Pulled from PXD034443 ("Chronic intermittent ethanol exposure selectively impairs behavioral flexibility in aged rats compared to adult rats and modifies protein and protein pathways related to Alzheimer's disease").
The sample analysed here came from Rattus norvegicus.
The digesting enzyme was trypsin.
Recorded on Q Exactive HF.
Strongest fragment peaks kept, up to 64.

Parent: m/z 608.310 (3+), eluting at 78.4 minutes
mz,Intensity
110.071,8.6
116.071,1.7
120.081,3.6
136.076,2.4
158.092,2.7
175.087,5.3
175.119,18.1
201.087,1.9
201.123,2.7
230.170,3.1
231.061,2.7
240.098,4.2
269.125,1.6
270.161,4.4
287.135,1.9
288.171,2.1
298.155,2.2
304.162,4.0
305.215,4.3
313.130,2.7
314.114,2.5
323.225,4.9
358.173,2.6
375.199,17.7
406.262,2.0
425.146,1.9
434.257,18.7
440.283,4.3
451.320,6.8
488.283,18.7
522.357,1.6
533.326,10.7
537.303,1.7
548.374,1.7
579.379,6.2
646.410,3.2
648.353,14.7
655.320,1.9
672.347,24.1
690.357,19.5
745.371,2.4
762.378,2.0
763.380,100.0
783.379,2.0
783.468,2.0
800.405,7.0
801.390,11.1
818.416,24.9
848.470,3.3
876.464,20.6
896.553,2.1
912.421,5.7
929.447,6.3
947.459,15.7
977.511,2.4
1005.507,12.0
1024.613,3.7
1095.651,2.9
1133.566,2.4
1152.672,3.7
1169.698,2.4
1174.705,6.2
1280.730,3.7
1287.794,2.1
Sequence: [TMTpro]-EVDDLEQW[Oxidation]IAER
Conf.: 90%
Modified residues: a TMTpro tag on the N-terminus and oxidation on W8; Monoisotopic mass: 1821.9069 Da; Intensity explained: 76%; Backbone bonds with an ion: 11 of 11; Protein match: Spectrin beta chain (Sptbn1, A6JQC5); Neutral mass: 1821.908 Da; Residues the ladder does not order: none
Fragment matches: [(158.092, "y1-NH3"), (175.119, "y1"), (201.087, "internal AE"), (231.061, "internal DD"), (287.135, "y2-NH3"), (304.162, "y2"), (305.215, "whole tag"), (358.173, "y3-NH3"), (375.199, "y3"), (406.262, "a1"), (434.257, "b1"), (488.283, "y4"), (533.326, "b2"), (648.353, "b3"), (672.347, "y5-H2O"), (690.357, "y5"), (745.371, "b4-H2O"), (763.380, "b4"), (800.405, "y6-H2O"), (801.390, "y6-NH3"), (818.416, "y6"), (848.470, "a5"), (876.464, "b5"), (929.447, "y7-H2O"), (947.459, "y7"), (977.511, "a6"), (1005.507, "b6"), (1133.566, "b7")]